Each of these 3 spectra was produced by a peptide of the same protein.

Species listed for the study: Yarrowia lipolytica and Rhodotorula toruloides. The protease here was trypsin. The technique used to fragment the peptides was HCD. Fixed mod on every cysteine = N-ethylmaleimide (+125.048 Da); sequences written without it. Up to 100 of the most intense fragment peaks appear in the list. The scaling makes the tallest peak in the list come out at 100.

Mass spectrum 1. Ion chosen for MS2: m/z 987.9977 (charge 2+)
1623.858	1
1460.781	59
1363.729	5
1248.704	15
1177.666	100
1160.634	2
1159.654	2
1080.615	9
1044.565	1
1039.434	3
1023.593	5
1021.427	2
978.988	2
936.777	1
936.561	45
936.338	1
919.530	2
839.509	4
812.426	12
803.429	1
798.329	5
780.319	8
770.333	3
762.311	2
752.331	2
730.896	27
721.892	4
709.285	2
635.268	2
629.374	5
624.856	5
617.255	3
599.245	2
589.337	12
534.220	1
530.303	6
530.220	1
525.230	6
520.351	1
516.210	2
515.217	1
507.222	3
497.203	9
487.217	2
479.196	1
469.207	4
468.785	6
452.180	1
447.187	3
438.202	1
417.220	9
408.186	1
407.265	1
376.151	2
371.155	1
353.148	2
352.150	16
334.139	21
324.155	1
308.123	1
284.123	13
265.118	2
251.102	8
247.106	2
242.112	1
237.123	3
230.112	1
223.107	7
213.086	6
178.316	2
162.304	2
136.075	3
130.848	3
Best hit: SYTYPDAPGSPPIVIGNAR [very strong, 99%]
Assignments:
| m/z | ion |
|---|---|
| 1177.666 | y12+ |
| 1460.781 | y15+ |
| 936.561 | y9+ |
| 730.896 | y15++ |
| 334.139 | b3-H2O+ |
| 352.150 | b3+ |
| 1248.704 | y13+ |
| 284.123 | PDA internal |
| 812.426 | y16++ |
| 589.337 | y12++ |
| 497.203 | b4-H2O+ |
| 417.220 | y4+ |
| 1080.615 | y11+ |
| 780.319 | b7-H2O+ |
| 251.102 | b2+ |
| 223.107 | a2+ |
| 468.785 | y9++ |
| 213.086 | PD internal |
| 525.230 | YTYP internal |
| 530.303 | y5+ |
| 798.329 | b7+ |
| 1363.729 | y14+ |
| 629.374 | y6+ |
| 1023.593 | y10+ |
| 624.856 | y13++ |
| 721.892 | y15-H2O++ |
| 839.509 | y8+ |
| 237.123 | YT-CO internal |
| 1039.434 | b10+ |
| 770.333 | a7+ |
| 136.075 | imm. Y |
| 447.187 | YPDA internal |
| 1021.427 | b10-H2O+ |
| 487.217 | a4+ |
| 978.988 | p-H2O++ |
| 265.118 | YT internal |
| 1160.634 | y12-NH3+ |
| 376.151 | YPD internal |
| 1159.654 | y12-H2O+ |
| 709.285 | b6-H2O+ |
| 247.106 | YT-H2O internal |
| 919.530 | y9-NH3+ |
| 1623.858 | y16+ |
| 324.155 | a3+ |
| 242.112 | PGS internal |
| 520.351 | PPIVI internal |
| 803.429 | y16-H2O++ |
| 515.217 | b4+ |
| 407.265 | PPIV internal |

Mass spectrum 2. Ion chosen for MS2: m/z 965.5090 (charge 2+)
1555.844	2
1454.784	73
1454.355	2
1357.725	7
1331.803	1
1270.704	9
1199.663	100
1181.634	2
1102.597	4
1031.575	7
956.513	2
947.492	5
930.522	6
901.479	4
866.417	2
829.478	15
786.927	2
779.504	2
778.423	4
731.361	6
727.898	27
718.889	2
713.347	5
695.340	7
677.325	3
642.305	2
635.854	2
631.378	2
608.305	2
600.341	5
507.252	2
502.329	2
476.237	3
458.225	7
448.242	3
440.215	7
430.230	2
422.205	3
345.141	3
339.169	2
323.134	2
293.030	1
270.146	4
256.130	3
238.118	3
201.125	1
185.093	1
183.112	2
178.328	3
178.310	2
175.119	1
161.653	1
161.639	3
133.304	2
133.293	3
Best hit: LSSSTPSAPATTPTETLIR [very strong, 99%]
Assignments:
| m/z | ion |
|---|---|
| 1199.663 | y11+ |
| 1454.784 | y14+ |
| 727.898 | y14++ |
| 829.478 | y7+ |
| 1270.704 | y12+ |
| 458.225 | b5-H2O+ |
| 1031.575 | y9+ |
| 1357.725 | y13+ |
| 930.522 | y8+ |
| 731.361 | b8+ |
| 713.347 | b8-H2O+ |
| 600.341 | y11++ |
| 270.146 | b3-H2O+ |
| 778.423 | y15++ |
| 1102.597 | y10+ |
| 238.118 | PSA-H2O internal |
| 448.242 | a5+ |
| 476.237 | b5+ |
| 256.130 | PSA internal |
| 502.329 | y4+ |
| 635.854 | y12++ |
| 718.889 | y14-H2O++ |
| 642.305 | b7-H2O+ |
| 1181.634 | y11-H2O+ |
| 1555.844 | y15+ |
| 183.112 | b2-H2O+ |
| 631.378 | y5+ |
| 956.513 | p-H2O++ |
| 201.125 | b2+ |
| 185.093 | PS internal |
| 175.119 | y1+ |

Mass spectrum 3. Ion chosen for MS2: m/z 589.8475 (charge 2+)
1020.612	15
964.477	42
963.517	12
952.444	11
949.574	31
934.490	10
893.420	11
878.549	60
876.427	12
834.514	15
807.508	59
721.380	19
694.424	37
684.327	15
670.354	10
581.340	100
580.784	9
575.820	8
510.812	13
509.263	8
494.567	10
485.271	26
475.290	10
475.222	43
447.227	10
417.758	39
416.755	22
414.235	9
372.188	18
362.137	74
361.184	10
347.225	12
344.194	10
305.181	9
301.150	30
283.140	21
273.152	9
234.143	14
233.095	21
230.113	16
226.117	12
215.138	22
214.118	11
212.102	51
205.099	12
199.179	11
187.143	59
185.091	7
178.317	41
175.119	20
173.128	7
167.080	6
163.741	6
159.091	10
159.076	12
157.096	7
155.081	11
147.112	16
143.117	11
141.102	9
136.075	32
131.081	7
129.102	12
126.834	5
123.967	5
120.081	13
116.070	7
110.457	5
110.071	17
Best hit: ASAAALLPHLSK [very strong, 99%]
Assignments:
| m/z | ion |
|---|---|
| 581.340 | y5+ |
| 878.549 | y8+ |
| 807.508 | y7+ |
| 212.102 | b3-H2O+ |
| 694.424 | y6+ |
| 949.574 | y9+ |
| 301.150 | b4+ |
| 485.271 | b6+ |
| 283.140 | b4-H2O+ |
| 372.188 | b5+ |
| 110.071 | imm. H |
| 230.113 | b3+ |
| 147.112 | y1+ |
| 1020.612 | y10+ |
| 234.143 | y2+ |
| 510.812 | y10++ |
| 159.076 | b2+ |
| 129.102 | y1-H2O+ |
| 347.225 | y3+ |
| 214.118 | AAA internal |
| 475.290 | y9++ |
| 344.194 | a5+ |
| 131.081 | a2+ |

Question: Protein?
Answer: BY PROTMAP: gi|472588705|gb|EMS26177.1| Cohesin loading factor [Rhodosporidium toruloides NP11] gi|647396495|emb|CDR38754.1| RHTO0S03e12904g1_1 [Rhodosporidium toruloides] (FGENESH: predicted gene_17.14, A0A0K3CS24, Rhodotorula toruloides).

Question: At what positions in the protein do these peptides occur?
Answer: ASAAALLPHLSK (68-79), LSSSTPSAPATTPTETLIR (565-583), SYTYPDAPGSPPIVIGNAR (676-694).

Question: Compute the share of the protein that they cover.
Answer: 50 of 754 residues covered (7%).